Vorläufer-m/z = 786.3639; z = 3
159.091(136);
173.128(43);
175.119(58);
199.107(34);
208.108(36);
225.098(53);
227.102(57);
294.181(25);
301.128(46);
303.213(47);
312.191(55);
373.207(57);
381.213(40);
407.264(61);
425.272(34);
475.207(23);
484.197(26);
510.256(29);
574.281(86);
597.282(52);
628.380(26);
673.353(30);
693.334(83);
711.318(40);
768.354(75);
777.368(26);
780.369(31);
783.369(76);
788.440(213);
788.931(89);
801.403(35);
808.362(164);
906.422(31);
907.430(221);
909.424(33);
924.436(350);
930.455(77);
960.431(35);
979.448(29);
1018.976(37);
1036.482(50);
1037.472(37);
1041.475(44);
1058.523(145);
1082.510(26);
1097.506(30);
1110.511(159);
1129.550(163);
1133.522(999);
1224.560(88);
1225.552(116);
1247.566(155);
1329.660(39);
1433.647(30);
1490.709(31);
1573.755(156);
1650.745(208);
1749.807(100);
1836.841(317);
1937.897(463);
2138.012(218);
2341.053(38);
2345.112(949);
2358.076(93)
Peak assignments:
* 175.119 = y1 +R
* 303.213 = y2 +K
* 693.334 = y5 +C(+57.02)TE
* 808.362 = y6 +D
* 907.430 = y7 +V
* 1036.482 = y8 +E
* 1133.522 = y9 +P
* 1247.566 = y10 +N
* 1433.647 = y11 +W
* 225.098 = b2 +HS
* 484.197 = b4 +VC(+57.02)
* 597.282 = b5 +I
* 711.318 = b6 +N
* 768.354 = b7 +G
* 924.436 = b8 +K(+27.99)
* 1110.511 = b9 +W
* 1224.560 = b10 +N
* 906.422 = b8-H2O
* 159.091 = imm(W)
Plausible peptides:
* HSVC(+57.02)INGK(+27.99)WNPEVDC(+57.02)TEKR, 0.90
PTMs: carbamidomethylation on C4, formylation on K8 and carbamidomethylation on C15
Chemical formula: C98H153N31O33S2
Matched intensity: 38%
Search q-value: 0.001
Precursor neutral mass: 2356.070 Da
Residues the ladder does not order: H1-S2, V3-C4, C15-E17

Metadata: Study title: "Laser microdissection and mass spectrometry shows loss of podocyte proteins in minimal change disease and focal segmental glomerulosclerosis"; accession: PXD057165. The sample comes from Homo sapiens. The sample: material: kidney glomeruli (laser-microdissected, FFPE biopsy); clinical group: membranous nephropathy. Proteolytic enzyme: trypsin. The experiment used Q Exactive as its mass spectrometer.